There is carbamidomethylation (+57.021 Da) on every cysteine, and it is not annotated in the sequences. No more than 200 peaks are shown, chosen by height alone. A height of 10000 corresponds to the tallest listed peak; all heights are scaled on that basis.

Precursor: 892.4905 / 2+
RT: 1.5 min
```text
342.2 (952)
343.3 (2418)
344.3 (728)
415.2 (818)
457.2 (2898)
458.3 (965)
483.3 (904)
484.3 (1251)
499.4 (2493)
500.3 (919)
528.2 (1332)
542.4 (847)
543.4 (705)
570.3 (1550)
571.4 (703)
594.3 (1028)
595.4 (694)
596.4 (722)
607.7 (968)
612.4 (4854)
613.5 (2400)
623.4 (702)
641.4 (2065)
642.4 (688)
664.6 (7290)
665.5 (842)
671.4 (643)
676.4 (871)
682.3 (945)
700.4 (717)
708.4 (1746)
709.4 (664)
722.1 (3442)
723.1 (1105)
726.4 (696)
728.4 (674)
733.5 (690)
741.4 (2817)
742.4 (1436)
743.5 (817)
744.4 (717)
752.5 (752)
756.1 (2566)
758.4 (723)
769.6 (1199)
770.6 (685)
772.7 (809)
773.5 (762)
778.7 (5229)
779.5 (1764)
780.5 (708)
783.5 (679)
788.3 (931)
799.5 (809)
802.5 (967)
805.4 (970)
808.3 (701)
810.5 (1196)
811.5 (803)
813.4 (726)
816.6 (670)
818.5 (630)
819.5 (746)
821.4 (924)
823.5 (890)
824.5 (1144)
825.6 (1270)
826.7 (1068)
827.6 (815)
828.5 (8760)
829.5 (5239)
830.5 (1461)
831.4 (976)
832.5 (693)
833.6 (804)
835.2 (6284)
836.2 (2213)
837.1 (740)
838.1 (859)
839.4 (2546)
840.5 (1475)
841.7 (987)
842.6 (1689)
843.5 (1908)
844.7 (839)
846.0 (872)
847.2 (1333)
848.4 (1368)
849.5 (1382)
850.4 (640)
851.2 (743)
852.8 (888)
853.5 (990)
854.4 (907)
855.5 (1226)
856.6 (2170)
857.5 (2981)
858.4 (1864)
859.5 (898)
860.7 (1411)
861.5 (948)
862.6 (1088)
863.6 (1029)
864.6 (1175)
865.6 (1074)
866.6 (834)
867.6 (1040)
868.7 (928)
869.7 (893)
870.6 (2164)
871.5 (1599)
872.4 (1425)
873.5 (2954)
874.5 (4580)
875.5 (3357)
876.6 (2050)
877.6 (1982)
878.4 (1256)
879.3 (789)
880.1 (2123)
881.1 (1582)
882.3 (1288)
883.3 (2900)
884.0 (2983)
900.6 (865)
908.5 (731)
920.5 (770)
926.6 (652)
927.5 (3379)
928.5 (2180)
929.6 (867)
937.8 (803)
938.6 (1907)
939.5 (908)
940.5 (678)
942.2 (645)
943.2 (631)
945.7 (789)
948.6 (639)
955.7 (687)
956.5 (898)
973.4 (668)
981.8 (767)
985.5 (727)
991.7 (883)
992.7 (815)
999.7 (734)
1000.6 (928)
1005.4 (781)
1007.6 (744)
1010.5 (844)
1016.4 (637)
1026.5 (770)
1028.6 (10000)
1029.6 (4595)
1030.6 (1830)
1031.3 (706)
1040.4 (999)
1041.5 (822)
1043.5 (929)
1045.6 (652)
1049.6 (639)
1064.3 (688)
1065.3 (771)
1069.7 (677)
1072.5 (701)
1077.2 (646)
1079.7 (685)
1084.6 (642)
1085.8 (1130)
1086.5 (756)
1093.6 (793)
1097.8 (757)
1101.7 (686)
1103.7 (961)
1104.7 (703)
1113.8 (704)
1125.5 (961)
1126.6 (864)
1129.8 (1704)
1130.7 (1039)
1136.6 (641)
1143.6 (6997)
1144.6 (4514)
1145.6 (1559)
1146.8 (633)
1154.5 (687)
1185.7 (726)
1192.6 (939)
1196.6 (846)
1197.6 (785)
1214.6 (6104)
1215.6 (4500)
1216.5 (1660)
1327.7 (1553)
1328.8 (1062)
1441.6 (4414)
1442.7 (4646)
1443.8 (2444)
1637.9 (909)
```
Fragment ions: b3 342.2, y3 343.3, b4 457.2, b4 isotope 458.3, y4 499.4, y4 isotope 500.3, b5 570.3, b5 isotope 571.4, y5 612.4, y5 isotope 613.5, b6-18 623.4, b6 641.4, b6 isotope 642.4, y12^2 664.6, y13^2 722.1, a7 728.4, y6 741.4, y6 isotope 742.4, y14^2 778.7, y7 828.5, y7 isotope 829.5, y15^2 835.2, b8-18 839.4, b8-18 isotope 840.5, b8 857.5, b8 isotope 858.4, y8 927.5, y8 isotope 928.5, b9 956.5, y9-18 1010.5, y9 1028.6, y9 isotope 1029.6, b10 1043.5, y10 1143.6, y10 isotope 1144.6, b11-18 1154.5, y11 1214.6, y11 isotope 1215.6, y12 1327.7, y12 isotope 1328.8, b13 1441.6, y13 1442.7, y13 isotope 1443.8, b15 1637.9
Hits: {"DILDLADTVSELRPVK": "confident, 99%"}
PTMs: none; Formula: C78H134N20O27; Error: -3.5 ppm; Precursor neutral mass: 1782.966 Da; Order taken from the database: P14-V15

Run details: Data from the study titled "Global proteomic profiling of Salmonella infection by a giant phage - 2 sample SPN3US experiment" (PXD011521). Digestion enzyme: trypsin. Acquired on LTQ Orbitrap Velos. Low-resolution MS/MS; allow 0.5 m/z on fragment masses.